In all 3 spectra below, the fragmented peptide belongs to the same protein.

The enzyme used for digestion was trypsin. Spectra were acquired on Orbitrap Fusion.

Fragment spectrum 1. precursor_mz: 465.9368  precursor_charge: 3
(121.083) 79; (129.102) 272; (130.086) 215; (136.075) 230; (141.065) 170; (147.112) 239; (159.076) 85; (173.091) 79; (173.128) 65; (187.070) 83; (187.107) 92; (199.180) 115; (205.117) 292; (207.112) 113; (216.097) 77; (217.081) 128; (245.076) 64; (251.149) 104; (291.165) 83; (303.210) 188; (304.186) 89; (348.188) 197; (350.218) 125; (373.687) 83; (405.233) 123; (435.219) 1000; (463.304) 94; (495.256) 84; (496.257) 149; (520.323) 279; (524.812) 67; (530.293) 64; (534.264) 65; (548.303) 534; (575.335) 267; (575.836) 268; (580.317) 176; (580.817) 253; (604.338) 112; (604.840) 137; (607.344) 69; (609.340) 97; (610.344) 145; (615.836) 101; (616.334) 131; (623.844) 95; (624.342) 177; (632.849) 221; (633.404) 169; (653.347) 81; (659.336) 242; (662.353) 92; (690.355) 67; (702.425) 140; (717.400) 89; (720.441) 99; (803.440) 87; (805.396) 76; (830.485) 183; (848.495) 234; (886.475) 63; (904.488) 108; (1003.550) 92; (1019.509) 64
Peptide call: VLHLGISQISGGSK (confidence 0.99)
Labelled peaks: 147.112 y1, 291.165 y3, 348.188 y4, 435.219 y5, 548.303 y6, 350.218 b3, 463.304 b4, 520.323 b5, 633.404 b6, 720.441 b7, 848.495 b8, 524.812 b10++, 129.102 y1-H2O, 130.086 y1-NH3, 530.293 y6-H2O, 659.336 y7-NH3, 373.687 y8-NH3++, 702.425 b7-H2O, 830.485 b8-H2O, 616.334 b13-H2O++, 216.097 SQ internal, 251.149 LH internal

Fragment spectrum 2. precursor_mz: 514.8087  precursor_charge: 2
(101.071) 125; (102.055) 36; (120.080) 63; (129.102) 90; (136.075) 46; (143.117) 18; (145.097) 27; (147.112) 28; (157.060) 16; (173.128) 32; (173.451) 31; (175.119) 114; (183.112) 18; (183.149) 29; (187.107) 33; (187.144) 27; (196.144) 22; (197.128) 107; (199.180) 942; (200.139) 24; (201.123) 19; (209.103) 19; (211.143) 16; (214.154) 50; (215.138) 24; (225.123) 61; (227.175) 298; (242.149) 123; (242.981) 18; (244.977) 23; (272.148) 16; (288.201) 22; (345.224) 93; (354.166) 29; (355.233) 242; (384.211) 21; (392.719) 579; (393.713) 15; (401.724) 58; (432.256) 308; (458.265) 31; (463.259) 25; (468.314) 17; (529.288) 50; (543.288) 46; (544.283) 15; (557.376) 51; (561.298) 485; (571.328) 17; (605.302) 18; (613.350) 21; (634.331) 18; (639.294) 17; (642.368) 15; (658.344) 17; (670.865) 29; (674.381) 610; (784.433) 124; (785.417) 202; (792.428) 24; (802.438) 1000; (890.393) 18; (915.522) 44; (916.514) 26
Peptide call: LIQIESGIR (confidence 0.99)
Labelled peaks: 175.119 y1, 288.201 y2, 345.224 y3, 432.256 y4, 561.298 y5, 674.381 y6, 802.438 y7, 401.724 y7++, 915.522 y8, 458.265 y8++, 227.175 b2, 355.233 b3, 468.314 b4, 543.288 y5-H2O, 272.148 y5-H2O++, 784.433 y7-H2O, 785.417 y7-NH3, 392.719 y7-H2O++, 199.180 a2, 214.154 IQ-CO internal, 242.149 IQ internal, 101.071 imm(Q), 102.055 imm(E)

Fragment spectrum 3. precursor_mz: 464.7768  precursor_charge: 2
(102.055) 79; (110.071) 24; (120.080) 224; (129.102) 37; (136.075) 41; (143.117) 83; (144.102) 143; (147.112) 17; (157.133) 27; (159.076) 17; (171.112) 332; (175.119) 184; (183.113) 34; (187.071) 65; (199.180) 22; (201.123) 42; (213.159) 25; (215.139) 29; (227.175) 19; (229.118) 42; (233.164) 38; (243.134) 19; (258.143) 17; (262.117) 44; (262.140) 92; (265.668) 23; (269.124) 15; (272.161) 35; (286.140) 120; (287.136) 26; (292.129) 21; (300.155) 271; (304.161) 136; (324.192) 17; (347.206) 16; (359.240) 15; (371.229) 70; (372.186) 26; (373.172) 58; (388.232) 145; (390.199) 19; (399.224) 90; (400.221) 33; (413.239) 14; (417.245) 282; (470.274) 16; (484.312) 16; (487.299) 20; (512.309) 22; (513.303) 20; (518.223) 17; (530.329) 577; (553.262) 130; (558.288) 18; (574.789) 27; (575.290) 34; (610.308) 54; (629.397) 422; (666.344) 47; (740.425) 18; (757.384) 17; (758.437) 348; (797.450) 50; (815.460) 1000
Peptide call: IGEVLIER (confidence 0.99)
Labelled peaks: 175.119 y1, 304.161 y2, 417.245 y3, 530.329 y4, 265.668 y4++, 629.397 y5, 758.437 y6, 815.460 y7, 171.112 b2, 300.155 b3, 399.224 b4, 512.309 b5, 287.136 y2-NH3, 400.221 y3-NH3, 513.303 y4-NH3, 740.425 y6-H2O, 797.450 y7-H2O, 143.117 a2, 272.161 a3, 371.229 a4, 484.312 a5, 159.076 GE-CO internal, 187.071 GE internal, 199.180 LI-CO internal, 201.123 EV-CO internal, 213.159 VL internal, 215.139 IE-CO internal, 227.175 LI internal, 229.118 EV internal, 243.134 IE internal, 286.140 GEV internal, 102.055 imm(E)

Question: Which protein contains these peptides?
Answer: Iron-only hydrogenase maturation rSAM protein HydG (hydG, C0D3S4, [Clostridium] asparagiforme).

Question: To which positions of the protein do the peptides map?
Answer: VLHLGISQISGGSK (329-342), IGEVLIER (435-442), LIQIESGIR (460-468).

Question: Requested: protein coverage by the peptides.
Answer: In residues: 31 of 472, or 7%.